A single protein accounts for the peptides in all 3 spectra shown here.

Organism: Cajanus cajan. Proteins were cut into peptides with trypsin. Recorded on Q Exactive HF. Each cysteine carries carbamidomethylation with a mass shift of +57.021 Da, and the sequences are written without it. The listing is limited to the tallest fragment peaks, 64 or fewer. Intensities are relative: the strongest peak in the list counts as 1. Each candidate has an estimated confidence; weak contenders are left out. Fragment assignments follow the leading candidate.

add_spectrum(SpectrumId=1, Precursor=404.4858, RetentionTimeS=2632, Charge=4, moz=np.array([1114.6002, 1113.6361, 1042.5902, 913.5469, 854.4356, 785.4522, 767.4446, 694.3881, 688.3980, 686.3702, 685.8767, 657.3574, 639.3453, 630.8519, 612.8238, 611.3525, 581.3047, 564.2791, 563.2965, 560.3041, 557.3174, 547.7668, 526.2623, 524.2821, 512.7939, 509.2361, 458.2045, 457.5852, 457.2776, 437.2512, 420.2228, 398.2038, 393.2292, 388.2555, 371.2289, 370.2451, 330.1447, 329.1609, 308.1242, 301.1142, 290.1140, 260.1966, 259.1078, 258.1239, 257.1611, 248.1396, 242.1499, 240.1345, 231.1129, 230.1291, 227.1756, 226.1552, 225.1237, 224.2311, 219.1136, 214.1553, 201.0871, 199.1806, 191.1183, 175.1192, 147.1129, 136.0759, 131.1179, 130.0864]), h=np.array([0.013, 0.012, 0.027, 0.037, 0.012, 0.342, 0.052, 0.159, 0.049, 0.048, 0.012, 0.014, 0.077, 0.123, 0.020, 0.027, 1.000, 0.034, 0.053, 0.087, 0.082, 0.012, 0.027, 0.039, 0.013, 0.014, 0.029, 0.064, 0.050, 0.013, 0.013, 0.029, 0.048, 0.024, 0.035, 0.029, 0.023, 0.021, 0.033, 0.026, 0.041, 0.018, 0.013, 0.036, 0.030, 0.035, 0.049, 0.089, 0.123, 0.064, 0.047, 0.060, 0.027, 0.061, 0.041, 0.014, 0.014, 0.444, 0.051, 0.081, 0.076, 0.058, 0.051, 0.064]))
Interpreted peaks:
- 130.0864: y1-NH3
- 147.1129: y1
- 199.1806: a2
- 227.1756: b2
- 260.1966: y2
- 301.1142: int GDQ
- 370.2451: y3-H2O
- 371.2289: y3-NH3
- 388.2555: y3
- 393.2292: y7++
- 398.2038: int PKGD
- 457.2776: y8++
- 512.7939: y9-H2O++
- 526.2623: int PKGDQ
- 557.3174: y10++
- 560.3041: y5
- 630.8519: y11++
- 639.3453: int PKGDQL
- 685.8767: y12-H2O++
- 686.3702: y12-NH3++
- 688.3980: y6
- 767.4446: y7-H2O
- 785.4522: y7
- 913.5469: y8
- 1042.5902: y9
- 1113.6361: y10
Leading candidate: IIQFAEKPKGDQLK
Estimated probability: 99%

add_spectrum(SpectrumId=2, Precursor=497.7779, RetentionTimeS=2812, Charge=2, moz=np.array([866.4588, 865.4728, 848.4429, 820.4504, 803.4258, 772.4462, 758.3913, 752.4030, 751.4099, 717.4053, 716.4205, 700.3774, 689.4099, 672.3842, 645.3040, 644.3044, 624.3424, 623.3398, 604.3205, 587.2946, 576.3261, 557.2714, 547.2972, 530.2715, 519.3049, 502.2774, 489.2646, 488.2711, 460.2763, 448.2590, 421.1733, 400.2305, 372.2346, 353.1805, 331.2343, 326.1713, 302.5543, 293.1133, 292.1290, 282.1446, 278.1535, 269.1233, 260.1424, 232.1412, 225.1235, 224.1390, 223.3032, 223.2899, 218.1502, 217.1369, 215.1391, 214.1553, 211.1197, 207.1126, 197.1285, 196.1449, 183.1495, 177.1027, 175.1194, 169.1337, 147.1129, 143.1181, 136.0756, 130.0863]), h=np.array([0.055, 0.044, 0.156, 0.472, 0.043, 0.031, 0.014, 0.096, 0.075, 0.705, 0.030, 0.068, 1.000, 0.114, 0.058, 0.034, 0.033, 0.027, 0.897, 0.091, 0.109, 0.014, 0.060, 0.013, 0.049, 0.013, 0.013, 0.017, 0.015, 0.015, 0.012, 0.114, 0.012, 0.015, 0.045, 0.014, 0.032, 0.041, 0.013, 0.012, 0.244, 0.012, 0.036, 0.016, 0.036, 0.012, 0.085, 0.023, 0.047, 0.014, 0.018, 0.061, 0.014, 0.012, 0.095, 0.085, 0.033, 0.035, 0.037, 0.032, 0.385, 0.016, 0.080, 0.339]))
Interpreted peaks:
- 130.0863: y1-NH3
- 147.1129: y1
- 211.1197: b2-NH3
- 260.1424: y2-H2O
- 278.1535: y2
- 372.2346: a4
- 400.2305: b4
- 448.2590: y4
- 489.2646: prec-NH3++
- 519.3049: a5
- 530.2715: b5-NH3
- 547.2972: b5
- 576.3261: a6
- 587.2946: b6-NH3
- 604.3205: b6
- 689.4099: a7
- 700.3774: b7-NH3
- 717.4053: b7
- 820.4504: a8
- 848.4429: b8
Leading candidate: RATAFGLMK
Estimated probability: 99%

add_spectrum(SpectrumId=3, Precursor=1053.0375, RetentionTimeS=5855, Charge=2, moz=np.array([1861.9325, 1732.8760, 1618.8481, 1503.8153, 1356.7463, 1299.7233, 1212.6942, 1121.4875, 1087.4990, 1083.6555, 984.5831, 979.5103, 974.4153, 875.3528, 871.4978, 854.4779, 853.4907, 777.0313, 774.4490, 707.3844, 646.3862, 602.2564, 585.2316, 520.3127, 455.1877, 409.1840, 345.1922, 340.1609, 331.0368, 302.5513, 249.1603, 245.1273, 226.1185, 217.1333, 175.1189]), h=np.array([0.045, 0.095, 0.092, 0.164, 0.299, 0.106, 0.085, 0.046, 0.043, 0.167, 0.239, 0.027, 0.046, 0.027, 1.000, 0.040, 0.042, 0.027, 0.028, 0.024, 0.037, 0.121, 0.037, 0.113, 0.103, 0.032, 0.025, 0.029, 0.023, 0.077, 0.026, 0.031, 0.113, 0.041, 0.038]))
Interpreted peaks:
- 175.1189: y1
- 217.1333: a2
- 226.1185: int PGA
- 245.1273: b2
- 340.1609: int PGAN
- 455.1877: int PGAND
- 585.2316: b6-NH3
- 602.2564: b6
- 646.3862: y6
- 774.4490: y8
- 853.4907: y9-H2O
- 854.4779: y9-NH3
- 871.4978: y9
- 979.5103: y20++
- 984.5831: y10
- 1083.6555: y11
- 1121.4875: b11
- 1212.6942: y12
- 1299.7233: y13
- 1356.7463: y14
- 1503.8153: y15
- 1618.8481: y16
- 1732.8760: y17
Leading candidate: FPGANDFGSEVIPGATSLGLR
Estimated probability: 99%

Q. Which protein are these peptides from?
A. Glucose-1-phosphate adenylyltransferase (KK1_006153, A0A151U2M6).

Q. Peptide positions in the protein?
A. RATAFGLMK (241-249), IIQFAEKPKGDQLK (256-269), FPGANDFGSEVIPGATSLGLR (312-332).

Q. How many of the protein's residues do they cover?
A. Coverage: 44 of 515 residues, 9%.